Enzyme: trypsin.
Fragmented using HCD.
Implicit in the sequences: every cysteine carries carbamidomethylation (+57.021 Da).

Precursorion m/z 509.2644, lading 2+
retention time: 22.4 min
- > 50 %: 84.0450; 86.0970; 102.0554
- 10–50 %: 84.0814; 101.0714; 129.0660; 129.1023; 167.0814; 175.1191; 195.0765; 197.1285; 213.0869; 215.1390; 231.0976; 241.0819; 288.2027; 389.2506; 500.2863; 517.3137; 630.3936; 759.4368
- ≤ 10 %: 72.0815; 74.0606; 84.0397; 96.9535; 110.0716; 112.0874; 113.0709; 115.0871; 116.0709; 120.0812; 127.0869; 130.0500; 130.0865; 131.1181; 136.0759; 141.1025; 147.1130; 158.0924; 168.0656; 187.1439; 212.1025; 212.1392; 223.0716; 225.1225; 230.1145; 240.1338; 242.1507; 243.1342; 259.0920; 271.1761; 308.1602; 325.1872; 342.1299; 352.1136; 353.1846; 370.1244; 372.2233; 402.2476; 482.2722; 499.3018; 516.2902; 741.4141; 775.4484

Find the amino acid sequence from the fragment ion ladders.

Precursor record: m/z 509.2644 | charge 2+ | neutral mass 1016.514 Da.

y series from the C-terminal end, starting value H2O + H+ (19.018):
y1 175.1191: +156.1013 = R
y2 288.2027: +113.0836 = L/I
y3 389.2506: +101.0479 = T
y4 517.3137: +128.0631 = Q
y5 630.3936: +113.0799 = L/I
y6 759.4368: +129.0432 = E
Going from the last y ion to the whole peptide (MH+): 258.08 = tentatively E + E

Sequence with mass gaps: (258.08 Da)ELQTLR. L stands for leucine or isoleucine, which have the same mass.

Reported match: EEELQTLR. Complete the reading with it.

258.08: EE, 258.085 by calculation
Peptide mass: 1016.514 Da (calculated).

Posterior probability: 0.99
Peaks accounted for:
  175.1191 y1 +R
  288.2027 y2 +L
  389.2506 y3 +T
  517.3137 y4 +Q
  630.3936 y5 +L
  759.4368 y6 +E
  259.0920 b2 +EE
  158.0924 y1-NH3
  271.1761 y2-NH3
  372.2233 y3-NH3
  499.3018 y4-H2O
  500.2863 y4-NH3
  241.0819 b2-H2O
  370.1244 b3-H2O
  102.0554 a1
  231.0976 a2
  187.1439 internal TL-CO
  197.1285 internal TL-H2O
  212.1025 internal QT-H2O
  215.1390 internal TL
  225.1225 internal EL-H2O
  230.1145 internal QT
  242.1507 internal LQ
  243.1342 internal EL
  74.0606 immonium T
  84.0450 immonium E-H2O
  86.0970 immonium L/I
  101.0714 immonium Q
  112.0874 immonium R-NH3